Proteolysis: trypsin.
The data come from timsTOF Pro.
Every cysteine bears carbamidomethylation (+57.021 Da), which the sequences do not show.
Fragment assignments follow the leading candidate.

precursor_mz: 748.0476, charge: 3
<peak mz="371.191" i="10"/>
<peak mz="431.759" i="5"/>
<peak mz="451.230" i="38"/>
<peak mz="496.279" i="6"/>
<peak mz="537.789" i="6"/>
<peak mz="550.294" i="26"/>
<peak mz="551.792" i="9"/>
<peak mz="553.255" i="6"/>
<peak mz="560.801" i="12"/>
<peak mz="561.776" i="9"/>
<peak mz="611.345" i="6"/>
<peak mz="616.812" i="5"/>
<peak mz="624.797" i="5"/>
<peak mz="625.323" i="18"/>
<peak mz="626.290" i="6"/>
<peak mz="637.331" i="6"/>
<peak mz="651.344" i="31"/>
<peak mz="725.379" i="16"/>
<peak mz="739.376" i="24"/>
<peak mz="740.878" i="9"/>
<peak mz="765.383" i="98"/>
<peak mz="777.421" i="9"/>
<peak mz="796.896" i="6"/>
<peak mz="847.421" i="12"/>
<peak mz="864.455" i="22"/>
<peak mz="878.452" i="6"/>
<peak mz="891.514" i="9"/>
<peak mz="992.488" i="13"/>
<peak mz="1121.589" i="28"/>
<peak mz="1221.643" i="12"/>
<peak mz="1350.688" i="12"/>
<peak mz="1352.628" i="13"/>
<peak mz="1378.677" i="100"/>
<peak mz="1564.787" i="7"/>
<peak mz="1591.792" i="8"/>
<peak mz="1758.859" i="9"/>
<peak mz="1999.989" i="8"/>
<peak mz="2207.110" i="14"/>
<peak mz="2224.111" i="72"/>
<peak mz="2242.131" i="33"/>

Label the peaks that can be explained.
451.23	y3
550.29	y4
651.34	y5
765.38	y6
864.46	y7
561.78	y9(2+)
626.29	y10(2+)
1352.63	y11
1564.79	y13
1758.86	y15
1999.99	y17
371.19	b3
777.42	b7
496.28	b9(2+)
560.80	b10(2+)
625.32	b11(2+)
1378.68	b12
739.38	b13(2+)
1591.79	b14
847.42	y7-17
553.26	y9-17(2+)
551.79	b10-18(2+)
616.81	b11-17(2+)
1350.69	a12
2242.13	p

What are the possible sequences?
LEQLGHVLTEEEVNTVFER
Match confidence: 99%

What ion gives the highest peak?
The peak at m/z 1378.677 belongs to b12, i.e. the first 12 residues (LEQLGHVLTEEE), charge 1+.

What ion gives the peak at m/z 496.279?
You are looking at b9(2+) at m/z 496.279, which corresponds to the first 9 residues (LEQLGHVLT), charge 2+.